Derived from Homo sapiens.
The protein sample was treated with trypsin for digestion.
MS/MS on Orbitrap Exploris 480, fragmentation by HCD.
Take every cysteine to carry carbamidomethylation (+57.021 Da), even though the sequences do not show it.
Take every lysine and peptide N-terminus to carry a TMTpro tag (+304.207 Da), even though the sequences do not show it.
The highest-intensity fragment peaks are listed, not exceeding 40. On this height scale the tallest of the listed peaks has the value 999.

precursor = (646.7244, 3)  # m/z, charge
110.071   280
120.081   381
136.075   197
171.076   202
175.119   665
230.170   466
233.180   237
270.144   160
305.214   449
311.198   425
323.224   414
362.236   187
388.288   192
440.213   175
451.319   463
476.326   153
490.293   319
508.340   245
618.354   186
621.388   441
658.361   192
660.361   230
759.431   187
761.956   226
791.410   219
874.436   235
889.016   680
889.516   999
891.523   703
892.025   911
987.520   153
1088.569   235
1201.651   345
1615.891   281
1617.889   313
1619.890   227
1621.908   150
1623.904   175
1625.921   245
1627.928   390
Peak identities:
y1+	175.119
whole tag	305.214
y10+	1201.651
y7+	874.436
y9+	1088.569
b8++	761.956
y5+	658.361
b3++	476.326
y8+	987.520
Best match: KLTISEQNIQR - firm, 99%
Backbone bonds with an ion: 7 of 10 | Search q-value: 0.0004 | Source protein: Apolipoprotein B-100 (APOB, P04114) | Protein positions: 334-344 | Organism: Homo sapiens | Precursor neutral mass: 1937.151 Da